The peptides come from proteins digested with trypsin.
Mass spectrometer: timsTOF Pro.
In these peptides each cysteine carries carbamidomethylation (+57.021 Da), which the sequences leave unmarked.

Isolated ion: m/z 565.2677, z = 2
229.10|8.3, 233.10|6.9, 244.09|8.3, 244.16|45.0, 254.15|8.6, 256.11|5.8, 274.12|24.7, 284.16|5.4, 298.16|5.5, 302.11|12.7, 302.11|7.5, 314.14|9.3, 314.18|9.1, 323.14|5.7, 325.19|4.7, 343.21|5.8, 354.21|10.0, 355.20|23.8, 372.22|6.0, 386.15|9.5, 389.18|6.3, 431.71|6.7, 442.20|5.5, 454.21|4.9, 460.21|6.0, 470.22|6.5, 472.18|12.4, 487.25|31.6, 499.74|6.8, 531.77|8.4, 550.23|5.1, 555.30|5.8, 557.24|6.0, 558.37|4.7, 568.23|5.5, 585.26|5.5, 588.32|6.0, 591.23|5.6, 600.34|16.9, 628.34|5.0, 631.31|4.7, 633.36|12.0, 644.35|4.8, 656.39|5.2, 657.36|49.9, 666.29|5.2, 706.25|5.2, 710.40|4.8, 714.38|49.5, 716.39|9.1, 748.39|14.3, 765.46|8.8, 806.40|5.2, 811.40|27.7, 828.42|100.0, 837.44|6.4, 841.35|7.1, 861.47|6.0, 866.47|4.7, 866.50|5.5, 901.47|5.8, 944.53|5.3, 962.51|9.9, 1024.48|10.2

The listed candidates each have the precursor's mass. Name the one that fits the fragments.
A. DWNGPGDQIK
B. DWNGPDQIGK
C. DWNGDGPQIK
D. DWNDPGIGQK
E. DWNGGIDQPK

DWNGGIDQPK, labeled E. Matched b and y ions: 4 for A, 4 for B, 4 for C, 3 for D and 8 for E.

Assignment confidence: high, 99%
Labelled peaks: internal DQ (244.09), y2 (244.16), a2 (274.12), b2 (302.11), y3-NH3 (355.20), y3 (372.22), y4 (487.25), y5 (600.34), y6 (657.36), y7 (714.38), y8-NH3 (811.40), y8 (828.42)